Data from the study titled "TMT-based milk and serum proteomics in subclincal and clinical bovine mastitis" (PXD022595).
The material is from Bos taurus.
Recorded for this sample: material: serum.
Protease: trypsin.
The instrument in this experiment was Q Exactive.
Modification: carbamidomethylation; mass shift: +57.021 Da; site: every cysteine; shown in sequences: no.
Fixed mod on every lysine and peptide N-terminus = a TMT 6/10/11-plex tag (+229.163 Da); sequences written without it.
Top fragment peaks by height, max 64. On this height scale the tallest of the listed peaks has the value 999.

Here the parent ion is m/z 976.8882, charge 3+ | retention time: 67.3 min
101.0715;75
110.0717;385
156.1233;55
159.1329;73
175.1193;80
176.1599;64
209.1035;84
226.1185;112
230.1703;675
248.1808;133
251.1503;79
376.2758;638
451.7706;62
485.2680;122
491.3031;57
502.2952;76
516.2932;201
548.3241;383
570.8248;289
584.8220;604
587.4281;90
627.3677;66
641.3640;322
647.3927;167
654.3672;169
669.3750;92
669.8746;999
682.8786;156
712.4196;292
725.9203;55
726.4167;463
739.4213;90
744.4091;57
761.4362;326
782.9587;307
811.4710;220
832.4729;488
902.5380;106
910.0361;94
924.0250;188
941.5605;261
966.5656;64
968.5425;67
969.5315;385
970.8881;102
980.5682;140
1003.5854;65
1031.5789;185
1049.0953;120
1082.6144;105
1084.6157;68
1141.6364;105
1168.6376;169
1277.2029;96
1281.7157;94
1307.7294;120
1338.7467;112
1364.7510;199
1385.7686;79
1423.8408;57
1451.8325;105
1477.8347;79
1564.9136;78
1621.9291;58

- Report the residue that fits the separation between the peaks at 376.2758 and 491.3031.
  Gap of 115.0273 observed, consistent with residue mass 115.0269 for aspartate (D).

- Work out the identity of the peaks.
  m/z 376.2758: y1
m/z 491.3031: y2
m/z 548.3241: y3
m/z 647.3927: y4
m/z 761.4362: y5
m/z 832.4729: y6
m/z 969.5315: y7
m/z 485.2680: y7++
m/z 1082.6144: y8
m/z 1307.7294: y10
m/z 654.3672: y10++
m/z 1364.7510: y11
m/z 682.8786: y11++
m/z 1477.8347: y12
m/z 739.4213: y12++
m/z 587.4281: b1
m/z 902.5380: b4
m/z 451.7706: b4++
m/z 1031.5789: b5
m/z 516.2932: b5++
m/z 1168.6376: b6
m/z 584.8220: b6++
m/z 1281.7157: b7
m/z 641.3640: b7++
m/z 1338.7467: b8
m/z 669.8746: b8++
m/z 1451.8325: b9
m/z 726.4167: b9++
m/z 1564.9136: b10
m/z 782.9587: b10++
m/z 1621.9291: b11
m/z 811.4710: b11++
m/z 924.0250: b13++
m/z 980.5682: b14++
m/z 1049.0953: b15++
m/z 1084.6157: b16++
m/z 1141.6364: b17++
m/z 1277.2029: b20++
m/z 744.4091: y5-NH3
m/z 1003.5854: a5
m/z 1423.8408: a9
m/z 970.8881: prec-H2O+++
m/z 209.1035: internal HA
m/z 226.1185: internal PQ
m/z 251.1503: internal HL
m/z 101.0715: Q immonium
m/z 110.0717: H immonium
m/z 230.1703: cleaved tag

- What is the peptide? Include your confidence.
  1) KGEEEHLGILGPQLHANVGDK (confidence 0.99)

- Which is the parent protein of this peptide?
  ferroxidase (CP, A0AAA9T0U0), residues 789 to 809.